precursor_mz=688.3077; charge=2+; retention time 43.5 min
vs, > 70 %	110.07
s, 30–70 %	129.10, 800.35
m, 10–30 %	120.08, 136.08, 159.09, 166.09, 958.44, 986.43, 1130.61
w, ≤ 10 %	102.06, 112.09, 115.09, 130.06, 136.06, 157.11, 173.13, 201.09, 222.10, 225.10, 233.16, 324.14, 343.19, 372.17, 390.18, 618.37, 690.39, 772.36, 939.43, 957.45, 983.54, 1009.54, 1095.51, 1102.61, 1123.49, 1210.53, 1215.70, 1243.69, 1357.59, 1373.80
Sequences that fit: {"RYTYSEWHSF": 0.90}
PTMs: none
Elemental formula: C65H82N16O18
Error: +1.1 ppm
Intensity explained: 65%
Bond coverage: 4 of 9
Neutral mass: 1374.601 Da
Peak labels: 102.06 [E immonium] | 110.07 [H immonium] | 112.09 [R-NH3 immonium] | 120.08 [F immonium] | 136.08 [Y immonium] | 159.09 [W immonium] | 166.09 [y1] | 225.10 [int HS] | 324.14 [int WH] | 372.17 [y3-H2O] | 390.18 [y3] | 772.36 [a6] | 800.35 [b6] | 958.44 [a7] | 986.43 [b7] | 1123.49 [b8] | 1210.53 [b9]

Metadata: The specimen is from Homo sapiens. Proteolytic digestion was not part of the sample preparation. Mass spectrometer used: Q Exactive.